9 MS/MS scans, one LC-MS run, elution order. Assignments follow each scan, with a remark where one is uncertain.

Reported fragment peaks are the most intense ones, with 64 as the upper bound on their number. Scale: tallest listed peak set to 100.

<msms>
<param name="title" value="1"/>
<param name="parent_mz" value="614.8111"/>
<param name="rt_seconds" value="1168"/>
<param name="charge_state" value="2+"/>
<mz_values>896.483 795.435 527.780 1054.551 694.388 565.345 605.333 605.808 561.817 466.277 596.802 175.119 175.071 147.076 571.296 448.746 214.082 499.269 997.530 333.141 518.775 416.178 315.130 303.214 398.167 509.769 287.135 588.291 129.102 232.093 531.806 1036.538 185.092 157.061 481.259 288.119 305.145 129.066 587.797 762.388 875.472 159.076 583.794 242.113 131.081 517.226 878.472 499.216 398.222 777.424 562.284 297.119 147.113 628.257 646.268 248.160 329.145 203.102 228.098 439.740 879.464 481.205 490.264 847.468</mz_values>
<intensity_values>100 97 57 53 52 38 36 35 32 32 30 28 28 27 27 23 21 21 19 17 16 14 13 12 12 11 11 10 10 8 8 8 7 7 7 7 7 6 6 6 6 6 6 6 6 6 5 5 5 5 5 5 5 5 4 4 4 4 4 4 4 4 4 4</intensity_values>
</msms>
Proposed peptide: SSGTTTEVYKR (confidence 0.99)
Bond coverage: 10 of 10
Measured neutral mass: 1227.608 Da
Fragment ions:
- 131.081: GT-CO internal
- 147.076: a2
- 157.061: b2-H2O
- 159.076: GT internal
- 175.071: b2
- 175.119: y1
- 185.092: TT-H2O internal
- 203.102: TT internal
- 214.082: b3-H2O
- 232.093: b3
- 303.214: y2
- 305.145: a4
- 315.130: b4-H2O
- 333.141: b4
- 398.222: y6(2+)
- 416.178: b5-H2O
- 439.740: y7-H2O(2+)
- 448.746: y7(2+)
- 466.277: y3
- 490.264: y8-H2O(2+)
- 499.269: y8(2+)
- 517.226: b6-H2O
- 518.775: y9-H2O(2+)
- 527.780: y9(2+)
- 565.345: y4
- 571.296: y10(2+)
- 605.808: p-H2O(2+)
- 646.268: b7-H2O
- 694.388: y5
- 777.424: y6-H2O
- 795.435: y6
- 878.472: y7-H2O
- 879.464: y7-NH3
- 896.483: y7
- 997.530: y8
- 1036.538: y9-H2O
- 1054.551: y9

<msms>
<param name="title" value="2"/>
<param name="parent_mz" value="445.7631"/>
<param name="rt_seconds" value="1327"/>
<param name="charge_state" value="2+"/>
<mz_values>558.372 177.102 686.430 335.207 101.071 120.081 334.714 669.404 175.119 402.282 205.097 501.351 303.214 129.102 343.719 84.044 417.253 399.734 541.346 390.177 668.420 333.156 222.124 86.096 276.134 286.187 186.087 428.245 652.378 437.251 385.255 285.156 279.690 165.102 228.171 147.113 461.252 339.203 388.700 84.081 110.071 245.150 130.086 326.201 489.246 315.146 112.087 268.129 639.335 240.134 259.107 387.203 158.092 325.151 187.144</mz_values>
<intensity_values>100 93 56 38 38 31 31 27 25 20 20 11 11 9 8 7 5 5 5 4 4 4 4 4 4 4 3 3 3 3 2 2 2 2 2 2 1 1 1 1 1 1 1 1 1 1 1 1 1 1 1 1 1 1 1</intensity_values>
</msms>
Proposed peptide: GFQGVVKR (confidence 0.99)
Bond coverage: 7 of 7
Measured neutral mass: 889.512 Da
Fragment ions:
- 84.044: Q-NH3 immonium
- 84.081: K-NH3 immonium
- 101.071: Q immonium
- 112.087: R-NH3 immonium
- 120.081: F immonium
- 158.092: y1-NH3
- 175.119: y1
- 177.102: a2
- 186.087: QG internal
- 205.097: b2
- 228.171: VK internal
- 276.134: FQ internal
- 279.690: y5(2+)
- 285.156: QGV internal
- 286.187: y2-NH3
- 303.214: y2
- 315.146: b3-H2O
- 333.156: b3
- 335.207: y6-NH3(2+)
- 343.719: y6(2+)
- 385.255: y3-NH3
- 390.177: b4
- 402.282: y3
- 417.253: y7(2+)
- 437.251: p-NH3(2+)
- 461.252: a5
- 489.246: b5
- 501.351: y4
- 541.346: y5-NH3
- 558.372: y5
- 669.404: y6-NH3
- 686.430: y6

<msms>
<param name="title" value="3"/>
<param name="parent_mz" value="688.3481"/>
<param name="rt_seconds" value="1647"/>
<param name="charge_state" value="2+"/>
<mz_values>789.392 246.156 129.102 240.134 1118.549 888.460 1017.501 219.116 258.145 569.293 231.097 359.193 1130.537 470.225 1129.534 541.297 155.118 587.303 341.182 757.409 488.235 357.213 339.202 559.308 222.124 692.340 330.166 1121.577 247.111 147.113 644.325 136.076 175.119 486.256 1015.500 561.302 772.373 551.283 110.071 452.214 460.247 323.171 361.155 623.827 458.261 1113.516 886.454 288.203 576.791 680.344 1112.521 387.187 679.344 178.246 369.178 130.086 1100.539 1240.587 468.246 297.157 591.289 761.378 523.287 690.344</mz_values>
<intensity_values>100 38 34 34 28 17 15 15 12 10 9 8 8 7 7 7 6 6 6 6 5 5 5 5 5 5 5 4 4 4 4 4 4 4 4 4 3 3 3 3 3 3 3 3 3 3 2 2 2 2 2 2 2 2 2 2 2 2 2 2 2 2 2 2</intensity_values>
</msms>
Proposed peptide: EKTEVPTMVDAR (confidence 0.99)
Bond coverage: 10 of 11
Measured neutral mass: 1374.682 Da
Fragment ions:
- 175.119: y1
- 231.097: TE internal
- 240.134: b2-H2O
- 246.156: y2
- 258.145: b2
- 330.166: TEV internal
- 341.182: b3-H2O
- 359.193: b3
- 458.261: KTEV internal
- 460.247: y4
- 470.225: b4-H2O
- 488.235: b4
- 559.308: a5
- 569.293: b5-H2O
- 587.303: b5
- 591.289: y5
- 623.827: y11(2+)
- 679.344: p-H2O(2+)
- 692.340: y6
- 772.373: y7-NH3
- 789.392: y7
- 888.460: y8
- 1017.501: y9
- 1100.539: y10-H2O
- 1112.521: b10-H2O
- 1113.516: b10-NH3
- 1118.549: y10
- 1130.537: b10

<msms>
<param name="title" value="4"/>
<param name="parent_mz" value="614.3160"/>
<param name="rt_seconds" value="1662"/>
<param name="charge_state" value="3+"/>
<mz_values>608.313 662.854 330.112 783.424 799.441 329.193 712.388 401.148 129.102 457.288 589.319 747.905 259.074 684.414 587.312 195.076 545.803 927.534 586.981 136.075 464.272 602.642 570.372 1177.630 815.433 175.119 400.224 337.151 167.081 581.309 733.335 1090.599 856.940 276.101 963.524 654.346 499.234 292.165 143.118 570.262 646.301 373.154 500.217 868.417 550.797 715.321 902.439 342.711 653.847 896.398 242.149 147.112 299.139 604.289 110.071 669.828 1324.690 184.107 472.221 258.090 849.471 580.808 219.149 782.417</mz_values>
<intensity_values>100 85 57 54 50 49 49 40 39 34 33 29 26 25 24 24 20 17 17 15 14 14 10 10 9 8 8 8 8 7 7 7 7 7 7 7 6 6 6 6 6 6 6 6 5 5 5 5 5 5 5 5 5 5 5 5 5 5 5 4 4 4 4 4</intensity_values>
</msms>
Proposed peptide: QM(+15.99)AAVFSYKDNIKPGR (confidence 0.99)
Bond coverage: 14 of 15
Measured neutral mass: 1839.926 Da
Fragment ions:
- 136.075: Y immonium
- 175.119: y1
- 242.149: AAV internal
- 258.090: b2-H2O
- 259.074: b2-NH3
- 276.101: b2
- 292.165: YK internal
- 329.193: y3
- 330.112: b3-NH3
- 342.711: y6(2+)
- 400.224: y7(2+)
- 401.148: b4-NH3
- 457.288: y4
- 464.272: y8(2+)
- 499.234: b5-H2O
- 500.217: b5-NH3
- 545.803: y9(2+)
- 570.262: b10-H2O(2+)
- 570.372: y5
- 580.808: y10-NH3(2+)
- 589.319: y10(2+)
- 608.313: p-H2O(3+)
- 646.301: b6-H2O
- 653.847: y11-H2O(2+)
- 654.346: y11-NH3(2+)
- 662.854: y11(2+)
- 684.414: y6
- 712.388: y12(2+)
- 733.335: b7-H2O
- 747.905: y13(2+)
- 782.417: y7-NH3
- 783.424: y14(2+)
- 799.441: y7
- 856.940: y15(2+)
- 896.398: b8-H2O
- 927.534: y8
- 1090.599: y9
- 1177.630: y10
- 1324.690: y11

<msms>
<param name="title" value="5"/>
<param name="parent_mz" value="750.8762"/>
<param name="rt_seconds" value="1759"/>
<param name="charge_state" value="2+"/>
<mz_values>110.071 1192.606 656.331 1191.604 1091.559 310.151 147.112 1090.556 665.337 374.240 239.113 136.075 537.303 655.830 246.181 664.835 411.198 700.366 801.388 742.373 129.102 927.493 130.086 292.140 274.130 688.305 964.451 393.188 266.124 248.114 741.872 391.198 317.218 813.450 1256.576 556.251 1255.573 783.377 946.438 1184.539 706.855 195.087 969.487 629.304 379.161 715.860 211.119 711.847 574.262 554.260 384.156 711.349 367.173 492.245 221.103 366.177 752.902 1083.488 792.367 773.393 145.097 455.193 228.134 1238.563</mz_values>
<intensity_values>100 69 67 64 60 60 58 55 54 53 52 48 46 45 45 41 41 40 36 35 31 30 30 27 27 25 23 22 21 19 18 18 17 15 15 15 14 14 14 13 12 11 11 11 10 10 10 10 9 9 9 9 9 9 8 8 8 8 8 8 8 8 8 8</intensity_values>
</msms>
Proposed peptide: ATHTYNIYYGAVK (confidence 0.99)
Bond coverage: 11 of 12
Measured neutral mass: 1499.738 Da
Fragment ions:
- 110.071: H immonium
- 129.102: y1-H2O
- 130.086: y1-NH3
- 136.075: Y immonium
- 145.097: a2
- 147.112: y1
- 211.119: TH-CO internal
- 221.103: TH-H2O internal
- 228.134: NI internal
- 239.113: TH internal
- 246.181: y2
- 292.140: b3-H2O
- 310.151: b3
- 317.218: y3
- 374.240: y4
- 379.161: TYN internal
- 384.156: YYG internal
- 391.198: YNI internal
- 393.188: b4-H2O
- 411.198: b4
- 455.193: YYGA internal
- 492.245: TYNI internal
- 537.303: y5
- 554.260: YNIY internal
- 556.251: b5-H2O
- 574.262: b5
- 655.830: y11-H2O(2+)
- 656.331: y11-H2O(2+)+i
- 664.835: y11(2+)
- 665.337: y11(2+)+i
- 688.305: b6
- 700.366: y6
- 741.872: p-H2O(2+)
- 773.393: a7
- 783.377: b7-H2O
- 801.388: b7
- 813.450: y7
- 927.493: y8
- 946.438: b8-H2O
- 964.451: b8
- 1090.556: y9
- 1091.559: y9+i
- 1184.539: b10
- 1191.604: y10
- 1192.606: y10+i
- 1255.573: b11
- 1256.576: b11+i

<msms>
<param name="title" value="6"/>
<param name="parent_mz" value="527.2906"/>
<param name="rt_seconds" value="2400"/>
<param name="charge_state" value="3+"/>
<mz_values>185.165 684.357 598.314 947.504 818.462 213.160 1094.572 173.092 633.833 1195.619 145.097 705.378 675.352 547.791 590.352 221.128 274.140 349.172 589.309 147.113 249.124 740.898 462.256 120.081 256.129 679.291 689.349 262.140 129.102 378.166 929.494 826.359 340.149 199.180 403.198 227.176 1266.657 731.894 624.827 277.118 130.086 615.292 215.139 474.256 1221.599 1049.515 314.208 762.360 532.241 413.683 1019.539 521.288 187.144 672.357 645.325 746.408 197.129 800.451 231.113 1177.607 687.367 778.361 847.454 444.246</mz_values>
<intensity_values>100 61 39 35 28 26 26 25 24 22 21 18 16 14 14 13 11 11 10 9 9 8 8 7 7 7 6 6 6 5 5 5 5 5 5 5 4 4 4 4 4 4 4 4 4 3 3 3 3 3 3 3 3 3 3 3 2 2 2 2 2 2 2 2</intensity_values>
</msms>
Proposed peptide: VITATFELDKLSDK (confidence 0.99)
Bond coverage: 13 of 13
Measured neutral mass: 1578.850 Da
Fragment ions:
- 120.081: F immonium
- 129.102: y1-H2O
- 130.086: y1-NH3
- 145.097: TA-CO internal
- 147.113: y1
- 173.092: TA internal
- 185.165: a2
- 187.144: IT-CO internal
- 197.129: IT-H2O internal
- 213.160: b2
- 215.139: IT internal
- 221.128: TF-CO internal
- 231.113: TF-H2O internal
- 249.124: TF internal
- 256.129: TAT-H2O internal
- 262.140: y2
- 274.140: TAT internal
- 277.118: FE internal
- 314.208: b3
- 349.172: y3
- 378.166: TFE internal
- 444.246: y4-H2O
- 462.256: y4
- 474.256: y8(2+)
- 521.288: p-H2O(3+)
- 547.791: y9(2+)
- 589.309: y10-H2O(2+)
- 590.352: y5
- 598.314: y10(2+)
- 624.827: y11-H2O(2+)
- 633.833: y11(2+)
- 675.352: y12-H2O(2+)
- 684.357: y12(2+)
- 687.367: y6-H2O
- 705.378: y6
- 731.894: y13-H2O(2+)
- 740.898: y13(2+)
- 800.451: y7-H2O
- 818.462: y7
- 929.494: y8-H2O
- 947.504: y8
- 1094.572: y9
- 1177.607: y10-H2O
- 1195.619: y10
- 1266.657: y11

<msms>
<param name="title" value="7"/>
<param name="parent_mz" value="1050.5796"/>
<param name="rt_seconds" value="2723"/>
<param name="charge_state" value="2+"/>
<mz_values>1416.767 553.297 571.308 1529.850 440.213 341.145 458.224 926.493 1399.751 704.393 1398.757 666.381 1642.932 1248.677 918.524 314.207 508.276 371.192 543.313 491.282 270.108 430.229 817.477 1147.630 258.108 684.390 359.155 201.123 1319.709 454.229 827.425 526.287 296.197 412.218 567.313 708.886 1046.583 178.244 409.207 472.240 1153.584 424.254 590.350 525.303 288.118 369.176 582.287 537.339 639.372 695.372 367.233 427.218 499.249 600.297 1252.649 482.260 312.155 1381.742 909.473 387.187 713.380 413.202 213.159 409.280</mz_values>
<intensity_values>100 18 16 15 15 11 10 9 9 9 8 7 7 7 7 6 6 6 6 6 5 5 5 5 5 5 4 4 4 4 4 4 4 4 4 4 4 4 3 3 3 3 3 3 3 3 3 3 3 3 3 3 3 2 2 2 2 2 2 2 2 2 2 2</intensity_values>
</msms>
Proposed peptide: AGETVLLPATTQTLNVSGTVK (confidence 0.99)
Bond coverage: 14 of 20
Measured neutral mass: 2099.145 Da
Fragment ions:
- 201.123: TV internal
- 213.159: VL internal
- 258.108: b3
- 270.108: GET-H2O internal
- 288.118: GET internal
- 296.197: TVL-H2O internal
- 314.207: TVL internal
- 341.145: b4-H2O
- 359.155: b4
- 371.192: PATT internal
- 387.187: GETV internal
- 430.229: a5
- 440.213: b5-H2O
- 458.224: b5
- 491.282: y5
- 499.249: PATTQ internal
- 543.313: a6
- 553.297: b6-H2O
- 571.308: b6
- 590.350: y6
- 600.297: PATTQT internal
- 666.381: b7-H2O
- 684.390: b7
- 704.393: y7
- 708.886: y14(2+)
- 817.477: y8
- 918.524: y9
- 1046.583: y10
- 1147.630: y11
- 1248.677: y12
- 1319.709: y13
- 1398.757: y14-H2O
- 1399.751: y14-NH3
- 1416.767: y14
- 1529.850: y15
- 1642.932: y16

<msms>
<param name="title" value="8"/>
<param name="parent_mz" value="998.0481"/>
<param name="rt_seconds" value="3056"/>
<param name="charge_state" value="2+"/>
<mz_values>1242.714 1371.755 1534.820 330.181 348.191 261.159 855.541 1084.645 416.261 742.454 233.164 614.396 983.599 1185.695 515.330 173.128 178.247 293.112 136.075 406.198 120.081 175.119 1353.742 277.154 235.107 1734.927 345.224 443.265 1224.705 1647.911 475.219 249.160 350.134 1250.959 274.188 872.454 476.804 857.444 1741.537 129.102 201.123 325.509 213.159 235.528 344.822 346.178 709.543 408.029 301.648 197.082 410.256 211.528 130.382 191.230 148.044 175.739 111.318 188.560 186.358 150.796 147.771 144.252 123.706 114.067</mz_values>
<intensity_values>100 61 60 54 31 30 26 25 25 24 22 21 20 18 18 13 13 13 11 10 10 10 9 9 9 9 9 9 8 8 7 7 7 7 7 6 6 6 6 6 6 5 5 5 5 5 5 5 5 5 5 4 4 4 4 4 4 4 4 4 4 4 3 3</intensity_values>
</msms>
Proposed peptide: IFSIYEGTTQLQVVAAVR (confidence 0.99)
Bond coverage: 16 of 17
Measured neutral mass: 1994.082 Da
Fragment ions:
- 120.081: F immonium
- 136.075: Y immonium
- 173.128: SI-CO internal
- 175.119: y1
- 201.123: SI internal
- 233.164: a2
- 235.107: FS internal
- 249.160: IY-CO internal
- 261.159: b2
- 274.188: y2
- 277.154: IY internal
- 293.112: YE internal
- 330.181: b3-H2O
- 345.224: y3
- 348.191: b3
- 350.134: YEG internal
- 406.198: IYE internal
- 416.261: y4
- 443.265: b4-H2O
- 515.330: y5
- 614.396: y6
- 742.454: y7
- 855.541: y8
- 983.599: y9
- 1084.645: y10
- 1185.695: y11
- 1224.705: y12-H2O
- 1242.714: y12
- 1353.742: y13-H2O
- 1371.755: y13
- 1534.820: y14
- 1647.911: y15
- 1734.927: y16

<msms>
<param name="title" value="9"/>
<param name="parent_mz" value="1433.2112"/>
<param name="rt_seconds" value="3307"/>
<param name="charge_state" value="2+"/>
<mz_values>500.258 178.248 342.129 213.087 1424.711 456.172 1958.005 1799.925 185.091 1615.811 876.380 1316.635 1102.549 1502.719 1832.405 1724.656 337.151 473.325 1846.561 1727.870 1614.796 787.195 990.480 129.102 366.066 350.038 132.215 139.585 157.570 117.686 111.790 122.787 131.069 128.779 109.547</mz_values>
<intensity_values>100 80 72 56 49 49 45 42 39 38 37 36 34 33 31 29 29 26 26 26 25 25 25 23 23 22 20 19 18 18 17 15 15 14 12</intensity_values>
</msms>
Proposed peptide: DAENKPVEGTPILGQVDILNMMPNNR (confidence 0.60); alternatively another sequence or form (confidence 0.40)
Measured neutral mass: 2864.408 Da
Fragment ions:
- 500.258: y4
- 876.380: y7
- 1102.549: y9
- 1316.635: y11
- 1424.711: p-NH3(2+)
- 1614.796: y14
- 1615.811: y14+i
- 1727.870: y15

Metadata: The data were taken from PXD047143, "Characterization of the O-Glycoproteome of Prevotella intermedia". This one is from Prevotella intermedia ATCC 25611 = DSM 20706. Recorded for this sample: strain: ATCC 25611. Enzyme used for proteolysis: trypsin. Recorded on Orbitrap Fusion Lumos.